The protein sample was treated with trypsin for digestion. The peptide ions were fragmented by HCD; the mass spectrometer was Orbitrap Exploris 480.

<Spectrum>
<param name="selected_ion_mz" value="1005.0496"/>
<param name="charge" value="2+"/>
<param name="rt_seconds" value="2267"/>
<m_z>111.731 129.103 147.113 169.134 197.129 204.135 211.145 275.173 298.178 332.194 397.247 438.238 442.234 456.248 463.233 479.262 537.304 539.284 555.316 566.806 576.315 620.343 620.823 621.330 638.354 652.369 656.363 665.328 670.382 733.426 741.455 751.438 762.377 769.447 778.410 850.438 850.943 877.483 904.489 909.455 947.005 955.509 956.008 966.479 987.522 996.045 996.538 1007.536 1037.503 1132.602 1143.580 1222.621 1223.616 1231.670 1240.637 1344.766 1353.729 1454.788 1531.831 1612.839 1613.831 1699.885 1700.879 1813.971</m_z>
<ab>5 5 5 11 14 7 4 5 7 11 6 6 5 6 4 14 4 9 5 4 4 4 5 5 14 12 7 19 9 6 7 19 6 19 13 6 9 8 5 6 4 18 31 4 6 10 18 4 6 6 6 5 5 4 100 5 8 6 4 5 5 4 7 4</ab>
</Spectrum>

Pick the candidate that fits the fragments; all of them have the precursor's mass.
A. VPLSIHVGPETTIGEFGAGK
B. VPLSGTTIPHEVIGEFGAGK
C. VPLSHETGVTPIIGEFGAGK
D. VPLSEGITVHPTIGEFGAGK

Chosen: B (VPLSGTTIPHEVIGEFGAGK). Matched b and y ions: 15 for A, 25 for B, 15 for C and 15 for D.

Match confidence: high, 90%
Assigned peaks: 147.11 (y1) | 204.14 (y2) | 275.17 (y3) | 332.19 (y4) | 479.26 (y5) | 665.33 (y7) | 778.41 (y8) | 877.48 (y9) | 1143.58 (y11) | 1240.64 (y12) | 620.82 (y12^2) | 1353.73 (y13) | 1612.84 (y16) | 1699.89 (y17) | 850.44 (y17^2) | 955.51 (y19^2) | 197.13 (b2) | 397.25 (b4) | 555.32 (b6) | 656.36 (b7) | 769.45 (b8) | 1132.60 (b11) | 566.81 (b11^2) | 1231.67 (b12) | 1344.77 (b13) | 129.10 (y1-H2O) | 1222.62 (y12-H2O) | 1223.62 (y12-NH3) | 947.01 (y19-NH3^2) | 537.30 (b6-H2O) | 638.35 (b7-H2O) | 751.44 (b8-H2O) | 169.13 (a2) | 741.46 (a8) | 996.05 (parent-H2O^2) | 996.54 (parent-NH3^2) | 211.15 (internal-PL) | 298.18 (internal-PLS) | 456.25 (internal-PLSGT) | 463.23 (internal-PHEV) | 576.32 (internal-PHEVI) | 621.33 (y12^2 isotope) | 850.94 (y17^2 isotope) | 956.01 (y19^2 isotope) | 1613.83 (y16 isotope) | 1700.88 (y17 isotope)